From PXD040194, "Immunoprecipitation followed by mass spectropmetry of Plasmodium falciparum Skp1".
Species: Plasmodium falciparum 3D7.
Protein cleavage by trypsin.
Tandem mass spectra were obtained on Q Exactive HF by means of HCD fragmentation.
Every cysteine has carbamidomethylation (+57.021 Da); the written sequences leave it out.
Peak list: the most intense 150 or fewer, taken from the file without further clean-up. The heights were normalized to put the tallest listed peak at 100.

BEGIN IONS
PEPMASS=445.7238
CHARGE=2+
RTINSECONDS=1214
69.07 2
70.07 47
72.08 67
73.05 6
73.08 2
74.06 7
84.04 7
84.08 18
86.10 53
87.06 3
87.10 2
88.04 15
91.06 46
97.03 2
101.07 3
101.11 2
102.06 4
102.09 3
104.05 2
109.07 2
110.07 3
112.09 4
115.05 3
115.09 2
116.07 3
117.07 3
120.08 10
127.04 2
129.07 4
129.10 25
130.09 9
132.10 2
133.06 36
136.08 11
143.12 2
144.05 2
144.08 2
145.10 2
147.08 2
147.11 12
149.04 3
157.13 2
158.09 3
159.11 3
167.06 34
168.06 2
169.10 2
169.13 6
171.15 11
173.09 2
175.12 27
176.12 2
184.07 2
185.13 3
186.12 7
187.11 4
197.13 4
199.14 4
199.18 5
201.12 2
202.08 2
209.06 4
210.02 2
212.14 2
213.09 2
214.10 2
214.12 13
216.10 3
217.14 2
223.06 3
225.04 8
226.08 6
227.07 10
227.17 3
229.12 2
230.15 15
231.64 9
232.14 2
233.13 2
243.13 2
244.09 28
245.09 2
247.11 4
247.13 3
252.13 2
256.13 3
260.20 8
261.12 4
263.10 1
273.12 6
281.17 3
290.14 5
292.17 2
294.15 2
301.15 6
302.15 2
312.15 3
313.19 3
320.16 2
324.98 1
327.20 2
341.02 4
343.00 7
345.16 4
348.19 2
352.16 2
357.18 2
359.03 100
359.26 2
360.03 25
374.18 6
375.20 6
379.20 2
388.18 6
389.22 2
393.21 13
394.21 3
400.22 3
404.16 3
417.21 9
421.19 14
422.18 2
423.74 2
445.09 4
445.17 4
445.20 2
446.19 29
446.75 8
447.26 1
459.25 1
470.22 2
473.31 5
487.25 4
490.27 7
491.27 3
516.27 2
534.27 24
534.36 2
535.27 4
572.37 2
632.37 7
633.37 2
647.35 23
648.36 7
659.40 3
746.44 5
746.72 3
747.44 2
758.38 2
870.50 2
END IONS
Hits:
1. DQLLMDR	almost certain, 98%
PTMs: none; Chemical formula: C36H63N11O13S; Precursor mass error: +0.3 ppm; Share of listed intensity explained: 23%; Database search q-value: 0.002; Measured neutral mass: 889.433 Da; Order not fixed by the main ion series: D1-Q2
Interpreted peaks: 84.04 is imm Q-NH3 | 86.10 is imm L/I | 87.10 is imm L/I iso1 | 88.04 is a1 | 101.07 is imm Q | 104.05 is imm M | 112.09 is imm R-NH3 | 158.09 is y1-NH3 | 175.12 is y1 | 176.12 is y1 iso1 | 216.10 is a2 | 226.08 is b2-H2O | 227.07 is b2-NH3 | 244.09 is b2 | 245.09 is b2 iso1 | 273.12 is y2-NH3 | 290.14 is y2 | 357.18 is b3 | 379.20 is y6-H2O^2 | 404.16 is y3-NH3 | 421.19 is y3 | 534.27 is y4 | 535.27 is y4 iso1 | 647.35 is y5 | 648.36 is y5 iso1 | 758.38 is y6-NH3